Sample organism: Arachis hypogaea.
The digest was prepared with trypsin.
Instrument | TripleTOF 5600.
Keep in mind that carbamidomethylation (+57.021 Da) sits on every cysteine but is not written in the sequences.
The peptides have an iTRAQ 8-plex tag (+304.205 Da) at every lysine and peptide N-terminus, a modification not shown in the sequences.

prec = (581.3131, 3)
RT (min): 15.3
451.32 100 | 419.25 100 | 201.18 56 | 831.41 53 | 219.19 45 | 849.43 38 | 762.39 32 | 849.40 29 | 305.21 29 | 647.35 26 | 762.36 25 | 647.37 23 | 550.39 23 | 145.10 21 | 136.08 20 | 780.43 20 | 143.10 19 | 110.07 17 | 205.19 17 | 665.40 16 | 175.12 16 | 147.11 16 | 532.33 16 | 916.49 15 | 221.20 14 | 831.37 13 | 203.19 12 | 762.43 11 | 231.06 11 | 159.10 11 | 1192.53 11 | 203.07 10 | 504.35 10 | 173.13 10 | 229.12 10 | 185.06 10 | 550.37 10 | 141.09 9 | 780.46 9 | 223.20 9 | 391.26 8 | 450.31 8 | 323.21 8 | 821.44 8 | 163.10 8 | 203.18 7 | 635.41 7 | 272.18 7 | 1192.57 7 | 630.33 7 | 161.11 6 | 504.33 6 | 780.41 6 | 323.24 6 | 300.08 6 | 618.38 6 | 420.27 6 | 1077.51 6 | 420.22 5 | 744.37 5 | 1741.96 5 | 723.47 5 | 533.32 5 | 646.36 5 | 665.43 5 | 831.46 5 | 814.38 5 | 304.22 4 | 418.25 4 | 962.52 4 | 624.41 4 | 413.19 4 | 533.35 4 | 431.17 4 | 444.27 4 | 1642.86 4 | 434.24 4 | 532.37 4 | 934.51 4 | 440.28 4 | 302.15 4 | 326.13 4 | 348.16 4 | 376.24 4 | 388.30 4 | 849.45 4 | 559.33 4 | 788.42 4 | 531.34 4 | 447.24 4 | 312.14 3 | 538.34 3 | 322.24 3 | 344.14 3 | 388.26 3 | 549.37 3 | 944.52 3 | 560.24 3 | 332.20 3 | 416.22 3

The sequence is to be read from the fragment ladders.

Precursor: m/z 581.3131; charge: 3+; neutral mass: 1740.917 Da.

y ladder, starting at 19.018 for water plus a proton, read from the C-terminus:
y1 451.32: +432.30 = K(+304.21)
y2 550.39: +99.07 = V
y3 665.40: +115.01 = D
y4 780.43: +115.03 = D
Subtracting the last y ion from MH+: 961.49 = an unresolved gap

b fragments, read from the N-terminus, starting with one proton (1.007):
b1 419.25: +418.24 = N with the terminal +304.21
b2 532.33: +113.08 = L/I
b3 647.37: +115.04 = D
b4 762.39: +115.02 = D
b5 849.43: +87.04 = S
b6 962.52: +113.09 = L/I
b8 1192.57: +230.05 = maybe D + D
Remaining mass between the last b ion and MH+ - H2O: 531.34 = an unresolved gap

Peptide: NLDDSIDDVK | calculated mass: 1740.936 Da. Telling L from I takes more than these masses.

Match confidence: confident, 99%
Ion assignments: 451.32: y1; 550.39: y2; 665.40: y3; 780.43: y4; 419.25: b1; 532.33: b2; 647.37: b3; 762.39: b4; 849.43: b5; 962.52: b6; 1192.57: b8; 533.35: y2-NH3; 762.43: y4-H2O; 744.37: b4-H2O; 831.41: b5-H2O; 944.52: b6-H2O; 391.26: a1; 504.35: a2; 934.51: a6; 344.14: int. LDD; 431.17: int. LDDS; 305.21: tag ion